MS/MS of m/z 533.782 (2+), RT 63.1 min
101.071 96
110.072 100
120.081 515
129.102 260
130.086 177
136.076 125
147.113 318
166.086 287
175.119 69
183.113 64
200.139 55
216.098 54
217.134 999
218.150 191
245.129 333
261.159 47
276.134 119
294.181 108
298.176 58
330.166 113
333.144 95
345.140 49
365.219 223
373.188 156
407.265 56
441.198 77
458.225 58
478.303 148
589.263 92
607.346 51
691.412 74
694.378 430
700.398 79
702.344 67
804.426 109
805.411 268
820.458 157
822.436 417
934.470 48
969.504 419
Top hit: PFQSELFAK
Match confidence: low
Other candidates: PFQSEIFAK (low)
The I/L forms fit the peaks equally well.
Observed mass: 1065.549 Da
Assigned peaks (first sequence): imm(Q) at 101.071 | imm(F) at 120.081 | y1-H2O at 129.102 | y1-NH3 at 130.086 | y1 at 147.113 | y2-H2O at 200.139 | internal QS at 216.098 | a2 at 217.134 | y2 at 218.150 | b2 at 245.129 | internal LF at 261.159 | internal FQ at 276.134 | internal SEL at 330.166 | internal QSE at 345.140 | y3 at 365.219 | b3 at 373.188 | internal QSEL at 458.225 | y4 at 478.303 | b5 at 589.263 | y5 at 607.346 | y6 at 694.378 | b6 at 702.344 | y7-H2O at 804.426 | y7-NH3 at 805.411 | y7 at 822.436 | y8 at 969.504

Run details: Taxonomy: Homo sapiens. Recorded for this sample: material: saliva; clinical group: healthy; fraction: 3. Enzyme used for proteolysis: trypsin. Note that fragmentation was by HCD.